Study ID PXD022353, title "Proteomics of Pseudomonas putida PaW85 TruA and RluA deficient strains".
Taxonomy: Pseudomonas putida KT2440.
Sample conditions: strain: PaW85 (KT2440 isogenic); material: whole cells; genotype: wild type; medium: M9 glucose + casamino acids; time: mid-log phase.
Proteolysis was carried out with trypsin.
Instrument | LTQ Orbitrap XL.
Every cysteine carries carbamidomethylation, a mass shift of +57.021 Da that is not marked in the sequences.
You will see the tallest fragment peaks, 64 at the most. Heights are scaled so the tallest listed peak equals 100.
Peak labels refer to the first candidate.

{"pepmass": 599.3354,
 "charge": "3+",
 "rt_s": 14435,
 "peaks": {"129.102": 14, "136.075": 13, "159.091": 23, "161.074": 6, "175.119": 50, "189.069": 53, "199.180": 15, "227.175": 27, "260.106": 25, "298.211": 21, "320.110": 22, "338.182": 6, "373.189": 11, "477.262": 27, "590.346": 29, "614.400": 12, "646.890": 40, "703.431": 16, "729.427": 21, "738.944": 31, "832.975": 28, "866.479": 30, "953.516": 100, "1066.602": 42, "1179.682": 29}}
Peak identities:
ion	m/z
y(1) +R	175.119
y(5)	614.400
y(6) +D	729.427
y(7) +H	866.479
y(8) +S	953.516
y(8)^2+	477.262
y(9) +I	1066.602
y(10) +L	1179.682
y(10)^2+	590.346
y(11)^2+ +L	646.890
y(12)^2+ +L	703.431
y(13)^2+ +A	738.944
y(15)^2+ +GM	832.975
b(2) +MG	189.069
b(3) +M	320.110
a(2)	161.074
int(LL-CO)	199.180
int(LL)	227.175
int(GMA)	260.106
int(ALL)	298.211
int(ISH)	338.182
int(GMAL)	373.189
Best match: MGMALLLISHDLNLVR
ID confidence: 0.99
Mods: none; Calculated mass: 1794.9848 Da; Precursor error: -0.3 ppm; Share of listed intensity explained: 93%; Backbone bonds with an ion: 12 of 15; From protein: ABC-type dipeptide transporter (yejF, Q88FE7); Location: 207-222; Protein's organism: Pseudomonas putida; Precursor neutral mass: 1794.984 Da; Stretches of unproven order: L12-V15